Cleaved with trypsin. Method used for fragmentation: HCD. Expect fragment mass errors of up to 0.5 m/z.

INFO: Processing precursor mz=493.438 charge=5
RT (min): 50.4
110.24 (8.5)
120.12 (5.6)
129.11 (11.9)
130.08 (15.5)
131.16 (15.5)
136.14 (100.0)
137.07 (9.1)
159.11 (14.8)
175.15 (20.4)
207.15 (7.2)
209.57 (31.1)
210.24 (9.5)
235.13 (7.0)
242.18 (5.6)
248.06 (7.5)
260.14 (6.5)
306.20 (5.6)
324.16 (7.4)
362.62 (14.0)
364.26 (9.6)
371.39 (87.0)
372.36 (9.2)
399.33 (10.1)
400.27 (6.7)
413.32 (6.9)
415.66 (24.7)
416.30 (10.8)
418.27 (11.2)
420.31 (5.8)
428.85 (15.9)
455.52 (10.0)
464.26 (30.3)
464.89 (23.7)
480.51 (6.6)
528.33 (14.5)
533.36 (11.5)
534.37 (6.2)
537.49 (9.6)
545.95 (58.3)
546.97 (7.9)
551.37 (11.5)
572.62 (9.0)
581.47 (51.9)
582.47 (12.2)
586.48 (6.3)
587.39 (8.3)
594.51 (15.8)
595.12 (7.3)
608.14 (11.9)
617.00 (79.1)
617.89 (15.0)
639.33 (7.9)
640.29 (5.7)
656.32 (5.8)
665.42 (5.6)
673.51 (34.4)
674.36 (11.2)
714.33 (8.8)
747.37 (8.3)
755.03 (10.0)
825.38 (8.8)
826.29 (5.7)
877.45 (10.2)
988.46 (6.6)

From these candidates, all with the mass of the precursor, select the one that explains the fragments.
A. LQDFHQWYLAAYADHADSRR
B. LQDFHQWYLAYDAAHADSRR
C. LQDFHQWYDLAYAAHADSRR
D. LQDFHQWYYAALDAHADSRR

Chosen: A (LQDFHQWYLAAYADHADSRR).

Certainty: confident, 99%
Ion assignments:
imm. H	110.24
imm. F	120.12
imm. Y	136.14
imm. W	159.11
y(1)	175.15
y(3)(2+)	209.57
b(2)	242.18
y(6)(2+)	371.39
y(3)	418.27
y(7)(2+)	428.85
y(8)(2+)	464.26
y(4)	533.36
y(9)(2+)	545.95
y(10)(2+)	581.47
y(5)-NH3	587.39
y(11)(2+)	617.00
y(12)(2+)	673.51
y(13)(2+)	755.03